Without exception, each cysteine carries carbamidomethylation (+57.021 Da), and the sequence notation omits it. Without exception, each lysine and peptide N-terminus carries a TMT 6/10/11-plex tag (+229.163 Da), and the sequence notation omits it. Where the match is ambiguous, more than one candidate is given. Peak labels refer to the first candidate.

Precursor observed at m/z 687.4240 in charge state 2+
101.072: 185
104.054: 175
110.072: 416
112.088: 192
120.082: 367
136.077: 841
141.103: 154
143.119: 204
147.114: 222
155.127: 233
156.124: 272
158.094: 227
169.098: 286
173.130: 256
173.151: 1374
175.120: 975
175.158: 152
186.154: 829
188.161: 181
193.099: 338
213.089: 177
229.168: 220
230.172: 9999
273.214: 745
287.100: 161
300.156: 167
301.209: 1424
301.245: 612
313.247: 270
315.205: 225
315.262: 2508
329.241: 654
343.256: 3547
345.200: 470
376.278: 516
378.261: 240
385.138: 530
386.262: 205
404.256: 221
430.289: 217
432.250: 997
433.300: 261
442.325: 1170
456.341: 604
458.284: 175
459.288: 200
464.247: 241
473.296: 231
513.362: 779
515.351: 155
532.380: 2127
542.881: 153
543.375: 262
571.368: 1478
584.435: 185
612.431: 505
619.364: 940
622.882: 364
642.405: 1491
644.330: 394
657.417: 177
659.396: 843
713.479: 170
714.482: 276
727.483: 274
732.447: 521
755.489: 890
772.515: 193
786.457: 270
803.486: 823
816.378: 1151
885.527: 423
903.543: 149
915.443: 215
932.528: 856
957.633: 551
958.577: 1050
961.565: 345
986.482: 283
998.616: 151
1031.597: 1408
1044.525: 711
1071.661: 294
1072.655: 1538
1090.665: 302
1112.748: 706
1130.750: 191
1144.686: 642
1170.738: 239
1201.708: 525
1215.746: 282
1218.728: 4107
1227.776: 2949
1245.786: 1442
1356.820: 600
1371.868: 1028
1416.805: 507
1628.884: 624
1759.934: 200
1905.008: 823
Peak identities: 101.072 is immonium Q; 230.172 is tag ion; 300.156 is int VEA; 315.262 is a1; 343.256 is b1; 442.325 is b2; 543.375 is a3; 571.368 is b3; 619.364 is y3; 642.405 is b4; 657.417 is int AIKD; 732.447 is y4; 755.489 is b5; 786.457 is y5-17; 803.486 is y5; 932.528 is y6; 1031.597 is y7; 1112.748 is b6; 1227.776 is b7
Putative peptide: IVEAIKDQ
P(correct): 0.99
Monoisotopic mass: 1372.8332 Da
Precursor error: +0.2 ppm
Bonds covered: 7 of 7
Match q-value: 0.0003
Protein: ABC-type transporter, periplasmic component: PAAT family (H16_A0472, Q0KEE9)
Position in protein: 70-77
Precursor neutral mass: 1372.833 Da
Residues the ladder does not order: none

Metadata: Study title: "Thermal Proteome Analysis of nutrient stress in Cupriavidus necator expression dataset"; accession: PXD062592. The sample was prepared from Cupriavidus necator H16. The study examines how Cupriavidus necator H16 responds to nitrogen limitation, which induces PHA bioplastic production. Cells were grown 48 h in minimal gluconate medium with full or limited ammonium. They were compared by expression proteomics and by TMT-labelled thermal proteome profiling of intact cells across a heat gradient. The sample: strain: H16; material: cells. The proteins were cleaved with trypsin. Instrument | Q Exactive. The software merged each recognised isotope cluster into one peak at charge 1.